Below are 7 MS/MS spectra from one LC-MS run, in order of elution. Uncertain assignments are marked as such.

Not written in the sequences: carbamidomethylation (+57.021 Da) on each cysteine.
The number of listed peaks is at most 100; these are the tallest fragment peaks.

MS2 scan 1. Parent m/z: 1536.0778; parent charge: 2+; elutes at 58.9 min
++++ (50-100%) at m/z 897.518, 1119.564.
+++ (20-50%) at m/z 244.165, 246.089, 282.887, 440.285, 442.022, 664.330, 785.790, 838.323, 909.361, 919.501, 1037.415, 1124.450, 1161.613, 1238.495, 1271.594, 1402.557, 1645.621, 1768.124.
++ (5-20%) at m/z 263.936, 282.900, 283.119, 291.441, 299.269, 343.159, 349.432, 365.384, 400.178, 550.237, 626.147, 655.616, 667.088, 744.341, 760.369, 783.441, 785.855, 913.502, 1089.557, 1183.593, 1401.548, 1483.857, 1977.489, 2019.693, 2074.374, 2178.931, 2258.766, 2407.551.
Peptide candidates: not identified

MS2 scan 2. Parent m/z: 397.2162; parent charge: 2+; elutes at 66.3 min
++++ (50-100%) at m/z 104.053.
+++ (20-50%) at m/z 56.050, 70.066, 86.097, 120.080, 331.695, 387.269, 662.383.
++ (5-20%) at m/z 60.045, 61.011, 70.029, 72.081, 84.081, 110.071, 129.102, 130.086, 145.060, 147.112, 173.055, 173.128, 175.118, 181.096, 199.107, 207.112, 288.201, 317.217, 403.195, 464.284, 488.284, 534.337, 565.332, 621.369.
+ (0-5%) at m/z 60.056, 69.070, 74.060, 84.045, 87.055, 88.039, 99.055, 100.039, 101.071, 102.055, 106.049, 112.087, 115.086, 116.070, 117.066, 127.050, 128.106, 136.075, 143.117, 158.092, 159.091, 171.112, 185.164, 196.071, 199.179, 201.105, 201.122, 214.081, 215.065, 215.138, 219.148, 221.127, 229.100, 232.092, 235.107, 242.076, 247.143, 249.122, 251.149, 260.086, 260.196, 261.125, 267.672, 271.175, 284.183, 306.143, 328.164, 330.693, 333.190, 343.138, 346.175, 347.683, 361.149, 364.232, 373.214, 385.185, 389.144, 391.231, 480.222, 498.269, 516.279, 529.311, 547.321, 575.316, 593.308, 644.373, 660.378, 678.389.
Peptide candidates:
#1 MPTFGIK [95%]
Fragment ions: 104.053 -> Imm-M; 70.066 -> Imm-P; 86.097 -> Imm-L/I; 331.695 -> y6++; 662.383 -> y6; 120.080 -> Imm-F; 147.112 -> y1; 129.102 -> y1-H2O; 565.332 -> y5; 84.081 -> Imm-K-NH3; 464.284 -> y4; 130.086 -> y1-NH3; 403.195 -> int PTFG; 317.217 -> y3; 181.096 -> int PT-H2O; 199.107 -> int PT; 306.143 -> int TFG; 171.112 -> int GI; 516.279 -> int PTFGI; 74.060 -> Imm-T; 201.105 -> a2; 644.373 -> y6-H2O; 260.196 -> y2; 221.127 -> int TF-CO; 328.164 -> int PTF-H2O; 143.117 -> int GI-CO; 249.122 -> int TF; 547.321 -> y5-H2O; 346.175 -> int PTF; 229.100 -> b2

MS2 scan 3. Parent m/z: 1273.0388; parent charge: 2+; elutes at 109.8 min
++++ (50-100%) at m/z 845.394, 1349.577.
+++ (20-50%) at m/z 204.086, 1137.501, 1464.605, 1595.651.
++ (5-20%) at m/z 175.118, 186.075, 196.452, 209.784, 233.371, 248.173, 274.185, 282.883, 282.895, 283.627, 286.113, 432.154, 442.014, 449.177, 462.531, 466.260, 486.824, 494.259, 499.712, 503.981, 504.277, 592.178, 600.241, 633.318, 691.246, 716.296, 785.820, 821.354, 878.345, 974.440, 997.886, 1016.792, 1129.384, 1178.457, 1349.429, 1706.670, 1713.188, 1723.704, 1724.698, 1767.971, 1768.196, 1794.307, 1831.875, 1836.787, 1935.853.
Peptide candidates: unassigned

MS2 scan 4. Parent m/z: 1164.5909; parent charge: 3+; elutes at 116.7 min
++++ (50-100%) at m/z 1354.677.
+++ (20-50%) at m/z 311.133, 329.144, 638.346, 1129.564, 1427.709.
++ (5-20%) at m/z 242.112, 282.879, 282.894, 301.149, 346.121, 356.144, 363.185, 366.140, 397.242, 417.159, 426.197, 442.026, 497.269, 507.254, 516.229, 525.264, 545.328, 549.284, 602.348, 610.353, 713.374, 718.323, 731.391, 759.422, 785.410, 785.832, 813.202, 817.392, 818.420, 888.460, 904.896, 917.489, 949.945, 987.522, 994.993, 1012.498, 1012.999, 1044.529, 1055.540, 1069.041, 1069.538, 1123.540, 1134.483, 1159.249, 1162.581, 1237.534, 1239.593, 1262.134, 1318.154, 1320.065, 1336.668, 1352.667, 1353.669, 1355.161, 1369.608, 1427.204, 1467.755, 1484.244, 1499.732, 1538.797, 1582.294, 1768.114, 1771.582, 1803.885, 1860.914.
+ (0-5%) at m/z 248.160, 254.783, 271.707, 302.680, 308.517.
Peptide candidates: no confident match

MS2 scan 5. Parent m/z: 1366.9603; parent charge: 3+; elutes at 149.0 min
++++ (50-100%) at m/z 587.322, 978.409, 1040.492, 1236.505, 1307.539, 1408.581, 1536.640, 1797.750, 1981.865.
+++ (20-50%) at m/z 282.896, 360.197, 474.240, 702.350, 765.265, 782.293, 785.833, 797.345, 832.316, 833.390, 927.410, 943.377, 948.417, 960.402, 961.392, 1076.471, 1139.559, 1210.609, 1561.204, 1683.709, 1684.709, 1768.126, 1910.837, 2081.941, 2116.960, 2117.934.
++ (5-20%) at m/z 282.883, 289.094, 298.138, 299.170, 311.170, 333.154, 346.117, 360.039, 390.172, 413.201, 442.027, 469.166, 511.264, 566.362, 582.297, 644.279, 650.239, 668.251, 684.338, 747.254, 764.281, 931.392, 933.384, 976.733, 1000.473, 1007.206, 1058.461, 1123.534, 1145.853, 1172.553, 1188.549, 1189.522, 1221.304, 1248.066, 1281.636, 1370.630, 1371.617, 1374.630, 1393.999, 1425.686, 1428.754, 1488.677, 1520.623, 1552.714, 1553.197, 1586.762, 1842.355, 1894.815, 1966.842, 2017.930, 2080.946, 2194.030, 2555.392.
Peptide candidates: none found

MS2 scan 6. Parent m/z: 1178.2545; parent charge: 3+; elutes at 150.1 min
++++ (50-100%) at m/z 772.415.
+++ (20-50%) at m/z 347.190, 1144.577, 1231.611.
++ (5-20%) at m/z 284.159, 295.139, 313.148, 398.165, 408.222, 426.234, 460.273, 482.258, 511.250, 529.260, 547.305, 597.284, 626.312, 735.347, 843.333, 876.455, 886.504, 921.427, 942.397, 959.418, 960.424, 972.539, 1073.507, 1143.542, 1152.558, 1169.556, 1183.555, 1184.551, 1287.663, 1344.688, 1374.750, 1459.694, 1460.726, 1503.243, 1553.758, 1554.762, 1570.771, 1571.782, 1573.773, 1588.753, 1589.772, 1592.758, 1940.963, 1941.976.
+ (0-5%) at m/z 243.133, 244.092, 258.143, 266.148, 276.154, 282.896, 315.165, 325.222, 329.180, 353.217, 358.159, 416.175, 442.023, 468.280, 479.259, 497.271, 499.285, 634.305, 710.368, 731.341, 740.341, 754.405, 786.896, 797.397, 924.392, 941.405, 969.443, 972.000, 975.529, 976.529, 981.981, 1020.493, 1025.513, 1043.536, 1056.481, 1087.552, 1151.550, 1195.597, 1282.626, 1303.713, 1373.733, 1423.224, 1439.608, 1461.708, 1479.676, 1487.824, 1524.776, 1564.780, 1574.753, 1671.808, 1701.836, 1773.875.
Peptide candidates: unknown

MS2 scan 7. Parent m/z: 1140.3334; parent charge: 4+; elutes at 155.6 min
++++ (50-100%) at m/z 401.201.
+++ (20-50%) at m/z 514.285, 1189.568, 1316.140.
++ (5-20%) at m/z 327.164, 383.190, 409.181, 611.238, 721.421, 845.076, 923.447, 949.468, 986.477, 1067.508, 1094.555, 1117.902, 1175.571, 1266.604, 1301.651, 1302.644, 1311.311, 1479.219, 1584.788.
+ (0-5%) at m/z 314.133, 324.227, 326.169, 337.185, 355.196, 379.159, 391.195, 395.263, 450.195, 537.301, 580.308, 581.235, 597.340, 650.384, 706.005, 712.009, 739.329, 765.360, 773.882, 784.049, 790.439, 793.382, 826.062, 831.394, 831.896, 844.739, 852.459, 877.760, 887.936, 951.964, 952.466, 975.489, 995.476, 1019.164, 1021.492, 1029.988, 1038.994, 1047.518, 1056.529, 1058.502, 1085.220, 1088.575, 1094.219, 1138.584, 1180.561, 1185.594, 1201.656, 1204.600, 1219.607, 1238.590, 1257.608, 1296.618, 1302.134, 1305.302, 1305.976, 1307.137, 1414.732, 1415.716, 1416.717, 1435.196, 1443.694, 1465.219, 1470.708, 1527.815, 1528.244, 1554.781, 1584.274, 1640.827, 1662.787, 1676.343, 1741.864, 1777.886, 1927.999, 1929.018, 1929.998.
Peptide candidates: unassigned

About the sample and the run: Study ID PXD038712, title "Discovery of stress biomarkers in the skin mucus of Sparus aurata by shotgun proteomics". Organism(s): Sparus aurata. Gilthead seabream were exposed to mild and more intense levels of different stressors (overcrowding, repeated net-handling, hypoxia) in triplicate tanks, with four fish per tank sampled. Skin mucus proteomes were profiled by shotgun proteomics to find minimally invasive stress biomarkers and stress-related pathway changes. The sample: material: skin mucus; treatment: hypoxia. Digestion: trypsin. MS instrument: Q Exactive.